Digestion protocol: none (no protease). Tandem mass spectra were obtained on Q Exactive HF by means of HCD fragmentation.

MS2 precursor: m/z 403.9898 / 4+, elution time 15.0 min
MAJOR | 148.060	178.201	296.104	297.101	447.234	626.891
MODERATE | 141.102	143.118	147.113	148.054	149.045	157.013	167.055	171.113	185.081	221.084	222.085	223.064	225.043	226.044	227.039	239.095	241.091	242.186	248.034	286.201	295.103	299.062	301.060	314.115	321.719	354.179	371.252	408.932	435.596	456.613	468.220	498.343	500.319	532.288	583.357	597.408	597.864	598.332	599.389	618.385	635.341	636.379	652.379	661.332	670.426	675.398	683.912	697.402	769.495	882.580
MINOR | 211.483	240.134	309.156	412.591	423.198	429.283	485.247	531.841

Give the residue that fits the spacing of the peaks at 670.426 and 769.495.
The gap comes to 99.069. The residue that fits is valine (V), residue mass 99.068.

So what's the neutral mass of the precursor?
From (m/z − 1.00728) × 4 we get 1611.930 Da.

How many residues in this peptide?
The peptide has 16 residues.

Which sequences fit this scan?
ATKKAVAVLKGNANVE - 0.99

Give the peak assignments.
y1 at 148.060 | b4 at 429.283 | b5 at 500.319 | b6 at 599.389 | b13-NH3(2+) at 618.385 | b13(2+) at 626.891 | b7 at 670.426 | b14-NH3(2+) at 675.398 | b14(2+) at 683.912 | b8 at 769.495 | b9 at 882.580

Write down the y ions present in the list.
y1.

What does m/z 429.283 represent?
The peak at m/z 429.283 is assigned to b4, which represents the first 4 residues (ATKK), charge 1+.

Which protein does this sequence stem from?
Superoxide dismutase [Cu-Zn] (LOC112286255, A0A2K1K4G2), residues 51 to 66.